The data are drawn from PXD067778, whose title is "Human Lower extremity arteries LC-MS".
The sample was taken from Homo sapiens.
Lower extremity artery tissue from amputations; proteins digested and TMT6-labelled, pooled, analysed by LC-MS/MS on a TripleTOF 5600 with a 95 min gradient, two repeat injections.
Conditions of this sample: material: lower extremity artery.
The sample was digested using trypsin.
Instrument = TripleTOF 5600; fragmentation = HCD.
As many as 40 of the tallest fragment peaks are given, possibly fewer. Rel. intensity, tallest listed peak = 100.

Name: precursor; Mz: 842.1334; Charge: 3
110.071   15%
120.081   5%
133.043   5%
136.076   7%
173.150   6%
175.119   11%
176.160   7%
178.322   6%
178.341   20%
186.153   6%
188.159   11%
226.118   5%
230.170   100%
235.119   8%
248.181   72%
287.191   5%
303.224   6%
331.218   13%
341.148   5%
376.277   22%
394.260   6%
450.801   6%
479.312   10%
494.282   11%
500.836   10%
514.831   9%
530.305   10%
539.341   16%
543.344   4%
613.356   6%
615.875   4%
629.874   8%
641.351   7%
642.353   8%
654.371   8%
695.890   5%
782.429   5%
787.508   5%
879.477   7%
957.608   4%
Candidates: {"(+229.16)-AK(+229.16)ELGATEC(+57.02)INPQDYK(+229.16)": 0.99}
Modifications: a TMT 6/10/11-plex tag on the N-terminus, a TMT 6/10/11-plex tag on K2, carbamidomethylation on C9 and a TMT 6/10/11-plex tag on K16
Elemental formula: C102[13C]12H185N24[15N]3O34S
Theoretical neutral mass: 2523.3612 Da
Intensity explained: 46%
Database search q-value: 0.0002
Precursor neutral mass: 2523.378 Da
Interpreted peaks: 133.043 imm. C(cam), 136.076 imm. Y, 230.170 tag ion, 341.148 PQD internal, 376.277 y1, 394.260 b3^2, 450.801 b4^2, 479.312 b5^2, 514.831 b6^2, 539.341 y2, 629.874 b8^2, 654.371 y3, 782.429 y4, 787.508 b3, 879.477 y5, 957.608 b5